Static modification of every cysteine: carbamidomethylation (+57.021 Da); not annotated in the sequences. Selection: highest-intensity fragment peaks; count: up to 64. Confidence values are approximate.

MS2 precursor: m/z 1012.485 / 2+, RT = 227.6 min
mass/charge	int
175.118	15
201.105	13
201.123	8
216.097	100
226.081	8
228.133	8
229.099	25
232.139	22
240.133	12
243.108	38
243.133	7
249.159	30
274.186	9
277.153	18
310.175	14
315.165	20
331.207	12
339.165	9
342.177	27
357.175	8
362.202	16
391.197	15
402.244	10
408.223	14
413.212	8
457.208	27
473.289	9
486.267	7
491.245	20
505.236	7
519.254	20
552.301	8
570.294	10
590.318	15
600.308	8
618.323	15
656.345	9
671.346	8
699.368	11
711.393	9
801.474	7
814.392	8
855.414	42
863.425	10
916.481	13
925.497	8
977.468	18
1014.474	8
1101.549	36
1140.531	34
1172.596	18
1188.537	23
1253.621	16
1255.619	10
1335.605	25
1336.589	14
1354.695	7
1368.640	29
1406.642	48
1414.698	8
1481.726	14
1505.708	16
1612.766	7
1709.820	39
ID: YINQVAFSSAEDFLEKY (98%)
Modified residues: none | Formula: C94H134N20O30 | Intensity explained: 28% | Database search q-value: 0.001 | Neutral mass: 2022.955 Da | Residues the ladder does not order: Y1-I2, A10-E11, L14-E15, K16-Y17
Peak identities:
  1406.642 y12
  249.159 a2
  342.177 int(NQV)
  1335.605 y11
  1188.537 y10
  519.254 b4
  277.153 b2
  1505.708 y13
  618.323 b5
  391.197 b3
  310.175 y2
  699.368 y5
  671.346 b6-H2O
  413.212 int(NQVA)
  552.301 y4
  1014.474 y8
  600.308 b5-H2O
  814.392 y6

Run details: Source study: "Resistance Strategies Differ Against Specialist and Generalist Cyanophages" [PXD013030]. Sample conditions: organism: Synechococcus; treatment: cyanophage infection. Digestion protease: trypsin. The instrument was Q Exactive, and the fragmentation method was HCD.